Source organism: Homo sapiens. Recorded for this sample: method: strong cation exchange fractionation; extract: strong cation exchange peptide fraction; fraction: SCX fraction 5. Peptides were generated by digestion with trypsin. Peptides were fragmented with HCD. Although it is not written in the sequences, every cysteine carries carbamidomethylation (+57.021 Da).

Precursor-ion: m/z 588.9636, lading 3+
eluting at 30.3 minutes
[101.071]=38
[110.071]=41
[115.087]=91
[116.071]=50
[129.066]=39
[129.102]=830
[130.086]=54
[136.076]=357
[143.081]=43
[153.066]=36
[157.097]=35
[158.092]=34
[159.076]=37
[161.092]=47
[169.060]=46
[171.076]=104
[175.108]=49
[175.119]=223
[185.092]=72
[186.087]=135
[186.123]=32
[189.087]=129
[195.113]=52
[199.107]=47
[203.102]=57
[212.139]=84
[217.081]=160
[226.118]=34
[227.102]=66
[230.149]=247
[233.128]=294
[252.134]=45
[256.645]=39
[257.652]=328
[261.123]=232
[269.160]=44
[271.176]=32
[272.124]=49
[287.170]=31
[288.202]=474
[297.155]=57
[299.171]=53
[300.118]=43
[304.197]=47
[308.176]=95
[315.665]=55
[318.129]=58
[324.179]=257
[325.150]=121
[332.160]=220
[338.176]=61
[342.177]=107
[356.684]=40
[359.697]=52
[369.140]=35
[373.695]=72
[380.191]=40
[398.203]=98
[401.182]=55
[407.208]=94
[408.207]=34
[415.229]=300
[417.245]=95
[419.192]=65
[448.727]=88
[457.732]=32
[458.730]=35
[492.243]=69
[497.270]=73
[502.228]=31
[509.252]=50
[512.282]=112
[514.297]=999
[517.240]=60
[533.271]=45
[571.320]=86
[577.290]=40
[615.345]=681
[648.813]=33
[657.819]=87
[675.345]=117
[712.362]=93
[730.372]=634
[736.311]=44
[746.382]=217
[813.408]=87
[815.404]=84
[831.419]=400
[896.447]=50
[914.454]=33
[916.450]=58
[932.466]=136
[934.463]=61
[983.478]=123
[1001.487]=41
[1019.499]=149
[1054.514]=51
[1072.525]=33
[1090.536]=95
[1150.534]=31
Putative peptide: TKGQPYASTTDTPELR
ID confidence: 0.98
Could also be: none close
Mods: none; Share of listed intensity explained: 75%; Residues whose order the peaks leave open: T1-K2
Peaks accounted for:
- y1, 175.12
- y2, 288.20
- y3, 417.25
- y4, 514.30
- y4++, 257.65
- y5, 615.35
- y5++, 308.18
- y6, 730.37
- y7, 831.42
- y8, 932.47
- y9, 1019.50
- y10, 1090.54
- b2, 230.15
- b3, 287.17
- b4, 415.23
- b5, 512.28
- b5++, 256.65
- b6, 675.35
- b6++, 338.18
- b7, 746.38
- b7++, 373.70
- b9, 934.46
- b11, 1150.53
- y1-NH3, 158.09
- y2-NH3, 271.18
- y4-NH3, 497.27
- y5-H2O++, 299.17
- y6-H2O, 712.36
- y6-H2O++, 356.68
- y7-H2O, 813.41
- y7-H2O++, 407.21
- y8-H2O, 914.45
- y8-H2O++, 457.73
- y9-H2O, 1001.49
- y10-H2O, 1072.53
- b2-H2O, 212.14
- b3-H2O, 269.16
- b4-NH3, 398.20
- b8-H2O, 815.40
- b8-H2O++, 408.21
- b9-H2O, 916.45
- b9-H2O++, 458.73
- b10-H2O++, 509.25
- internal AS, 159.08
- internal ST-CO, 161.09
- internal ST-H2O, 171.08
- internal TT-CO, 175.11
- internal TT-H2O, 185.09
- internal GQ, 186.09
- internal KG, 186.12
- internal ST, 189.09
- internal TP, 199.11
- internal TT, 203.10
- internal TD, 217.08
- internal QP, 226.12
- internal PE, 227.10
- internal PY-CO, 233.13
- internal PY, 261.12
- internal TTD-H2O, 300.12
- internal TTD, 318.13
- internal PYA, 332.16
- internal PYAS, 419.19
- Q immonium, 101.07
- Y immonium, 136.08